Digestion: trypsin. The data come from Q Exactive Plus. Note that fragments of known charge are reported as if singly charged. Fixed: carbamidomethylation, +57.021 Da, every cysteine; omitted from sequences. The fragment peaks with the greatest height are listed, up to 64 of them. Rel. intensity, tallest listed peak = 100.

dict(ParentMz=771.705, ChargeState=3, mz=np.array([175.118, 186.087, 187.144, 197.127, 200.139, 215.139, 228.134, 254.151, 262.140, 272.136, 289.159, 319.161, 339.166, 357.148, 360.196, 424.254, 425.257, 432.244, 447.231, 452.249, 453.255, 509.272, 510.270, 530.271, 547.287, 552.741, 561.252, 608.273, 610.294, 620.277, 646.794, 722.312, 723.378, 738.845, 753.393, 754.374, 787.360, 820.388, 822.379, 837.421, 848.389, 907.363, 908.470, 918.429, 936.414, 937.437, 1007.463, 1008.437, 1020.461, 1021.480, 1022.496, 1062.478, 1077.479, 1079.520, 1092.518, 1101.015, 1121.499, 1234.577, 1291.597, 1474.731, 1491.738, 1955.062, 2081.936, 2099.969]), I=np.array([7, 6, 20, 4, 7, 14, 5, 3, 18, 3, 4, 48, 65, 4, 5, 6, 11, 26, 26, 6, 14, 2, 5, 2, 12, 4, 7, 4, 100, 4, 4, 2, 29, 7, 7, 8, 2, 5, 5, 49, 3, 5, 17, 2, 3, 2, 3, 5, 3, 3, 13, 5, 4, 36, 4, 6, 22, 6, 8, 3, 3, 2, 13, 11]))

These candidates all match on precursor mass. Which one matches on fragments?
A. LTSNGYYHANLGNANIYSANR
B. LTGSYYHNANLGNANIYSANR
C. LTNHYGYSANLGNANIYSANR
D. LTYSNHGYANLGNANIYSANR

Option B, LTGSYYHNANLGNANIYSANR.

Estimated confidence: 0.99
Annotation: y1 at 175.118, internal-NA at 186.087, a2 at 187.144, b2-H2O at 197.127, internal-NL-CO at 200.139, b2 at 215.139, internal-NL at 228.134, b3-H2O at 254.151, y2-NH3 at 272.136, y2 at 289.159, y3 at 360.196, y4 at 447.231, b10-NH3++ at 552.741, b10++ at 561.252, y5 at 610.294, y6 at 723.378, b14++ at 738.845, b15-NH3++ at 787.360, y7-NH3 at 820.388, b7 at 822.379, y7 at 837.421, y8 at 908.470, b8 at 936.414, b9 at 1007.463, y18++ at 1021.480, y9 at 1022.496, y10-NH3 at 1062.478, y10 at 1079.520, b10 at 1121.499, b11 at 1234.577, b12 at 1291.597, y14 at 1491.738, y19-NH3 at 2081.936